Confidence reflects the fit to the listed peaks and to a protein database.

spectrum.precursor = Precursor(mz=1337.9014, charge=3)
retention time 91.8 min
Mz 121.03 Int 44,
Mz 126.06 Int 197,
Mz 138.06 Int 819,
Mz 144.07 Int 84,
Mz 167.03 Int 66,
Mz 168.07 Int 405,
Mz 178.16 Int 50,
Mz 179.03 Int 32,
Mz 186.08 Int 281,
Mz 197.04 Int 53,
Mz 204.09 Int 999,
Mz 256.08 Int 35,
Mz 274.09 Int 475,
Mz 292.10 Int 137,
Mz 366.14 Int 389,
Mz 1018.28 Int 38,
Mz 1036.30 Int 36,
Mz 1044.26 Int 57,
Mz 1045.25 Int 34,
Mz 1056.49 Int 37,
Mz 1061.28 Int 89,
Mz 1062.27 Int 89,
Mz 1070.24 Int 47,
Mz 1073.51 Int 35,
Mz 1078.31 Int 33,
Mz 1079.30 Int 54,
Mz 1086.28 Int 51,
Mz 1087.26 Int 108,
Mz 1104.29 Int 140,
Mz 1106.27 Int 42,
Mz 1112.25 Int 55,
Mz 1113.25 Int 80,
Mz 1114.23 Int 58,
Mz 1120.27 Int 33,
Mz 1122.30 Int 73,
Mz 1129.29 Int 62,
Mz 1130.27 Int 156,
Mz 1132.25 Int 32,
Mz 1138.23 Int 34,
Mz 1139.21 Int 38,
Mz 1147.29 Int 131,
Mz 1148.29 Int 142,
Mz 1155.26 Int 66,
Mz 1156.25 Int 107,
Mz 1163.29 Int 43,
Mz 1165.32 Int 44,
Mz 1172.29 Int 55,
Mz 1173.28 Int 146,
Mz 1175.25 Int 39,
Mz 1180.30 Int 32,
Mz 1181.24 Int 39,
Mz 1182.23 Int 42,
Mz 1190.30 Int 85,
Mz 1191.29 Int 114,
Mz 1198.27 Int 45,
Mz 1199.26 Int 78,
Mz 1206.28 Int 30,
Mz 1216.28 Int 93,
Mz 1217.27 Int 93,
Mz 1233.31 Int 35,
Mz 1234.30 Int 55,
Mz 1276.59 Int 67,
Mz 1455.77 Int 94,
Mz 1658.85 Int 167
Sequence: no confident match

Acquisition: Sample details: organism: Mus musculus; material: brain; treatment: untreated; extract: C18 desalting, MAX then HILIC glycopeptide enrichment. Proteolysis: trypsin. Instrument: Orbitrap Fusion Lumos; fragmentation: HCD.